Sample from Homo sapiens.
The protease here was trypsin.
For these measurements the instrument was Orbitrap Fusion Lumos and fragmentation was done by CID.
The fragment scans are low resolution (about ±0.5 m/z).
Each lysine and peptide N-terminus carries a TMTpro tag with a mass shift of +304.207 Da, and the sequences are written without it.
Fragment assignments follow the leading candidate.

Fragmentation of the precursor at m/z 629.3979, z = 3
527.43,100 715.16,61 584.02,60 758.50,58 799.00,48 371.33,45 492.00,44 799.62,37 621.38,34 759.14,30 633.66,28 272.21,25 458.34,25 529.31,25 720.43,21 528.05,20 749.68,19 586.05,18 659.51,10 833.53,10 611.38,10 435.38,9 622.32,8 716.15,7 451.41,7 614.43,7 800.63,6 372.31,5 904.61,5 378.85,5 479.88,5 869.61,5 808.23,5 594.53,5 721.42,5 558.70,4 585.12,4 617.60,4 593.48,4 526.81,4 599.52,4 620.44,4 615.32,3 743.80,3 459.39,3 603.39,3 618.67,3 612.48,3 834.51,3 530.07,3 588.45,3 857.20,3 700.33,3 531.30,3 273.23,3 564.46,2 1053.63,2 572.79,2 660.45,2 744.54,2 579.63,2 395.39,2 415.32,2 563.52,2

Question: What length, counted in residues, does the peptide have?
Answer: Residues: 15.

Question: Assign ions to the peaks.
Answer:
y2	272.21
y3	371.33
y4	458.34
y5	621.38
y6	720.43
y7	833.53
y8	904.61
y11 2+	614.43
b3	588.45
b4	659.51
b6	869.61
b6 2+	435.38
b7 2+	492.00
b8 2+	527.43
b9 2+	584.02
b10 2+	633.66
b11 2+	715.16
b12 2+	758.50
y5-H2O	603.39
b12-H2O 2+	749.68
b13-H2O 2+	799.00
y3 M+1	372.31
y4 M+1	459.39
y5 M+1	622.32
b4 M+1	660.45
y6 M+1	721.42
y7 M+1	834.51

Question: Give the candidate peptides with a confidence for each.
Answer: AVLAPLIALVYSVPR
Probability correct: 0.99

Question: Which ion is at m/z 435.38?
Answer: The peak at m/z 435.38 comes from b6 2+, that is, the first 6 residues (AVLAPL), charge 2+.

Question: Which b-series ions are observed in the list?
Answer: b3, b4, b6, b7, b8, b9, b10, b11 and b12.

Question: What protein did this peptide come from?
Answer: Thioredoxin-related transmembrane protein 2 (TMX2, Q9Y320), residues 2 to 16.

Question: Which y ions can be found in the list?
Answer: y2, y3, y4, y5, y6, y7, y8 and y11.